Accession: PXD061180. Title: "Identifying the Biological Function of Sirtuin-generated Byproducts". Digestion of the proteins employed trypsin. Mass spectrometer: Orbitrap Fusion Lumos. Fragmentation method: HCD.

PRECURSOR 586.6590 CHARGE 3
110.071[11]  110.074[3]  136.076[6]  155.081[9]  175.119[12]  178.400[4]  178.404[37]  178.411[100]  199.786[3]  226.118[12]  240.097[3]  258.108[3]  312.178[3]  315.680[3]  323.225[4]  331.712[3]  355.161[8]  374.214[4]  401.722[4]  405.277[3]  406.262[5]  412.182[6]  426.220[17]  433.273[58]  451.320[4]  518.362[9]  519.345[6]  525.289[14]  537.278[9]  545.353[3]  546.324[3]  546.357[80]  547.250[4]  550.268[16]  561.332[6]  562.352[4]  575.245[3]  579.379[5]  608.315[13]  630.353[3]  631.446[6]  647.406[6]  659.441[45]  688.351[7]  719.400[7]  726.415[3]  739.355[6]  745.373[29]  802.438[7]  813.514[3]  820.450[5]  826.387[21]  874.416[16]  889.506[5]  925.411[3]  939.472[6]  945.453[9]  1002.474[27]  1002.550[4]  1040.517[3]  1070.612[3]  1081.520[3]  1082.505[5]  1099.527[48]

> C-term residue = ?
It is arginine (R).

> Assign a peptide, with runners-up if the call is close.
[TMTpro]-QLLPGAEGYVGGHR [0.99]

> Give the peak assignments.
110.071 = immonium H, 136.076 = immonium Y, 155.081 = internal PG, 175.119 = y1, 226.118 = internal PGA, 240.097 = internal GAE-H2O, 258.108 = internal GAE, 312.178 = y2, 355.161 = internal PGAE, 405.277 = a1, 412.182 = internal PGAEG, 426.220 = y4, 433.273 = b1, 518.362 = a2, 525.289 = y5, 546.357 = b2, 550.268 = y11^2, 575.245 = internal PGAEGY, 631.446 = a3, 659.441 = b3, 688.351 = y6, 745.373 = y7, 813.514 = b5, 874.416 = y8, 945.453 = y9, 1002.474 = y10, 1070.612 = b8, 1081.520 = y11-H2O, 1082.505 = y11-NH3, 1099.527 = y11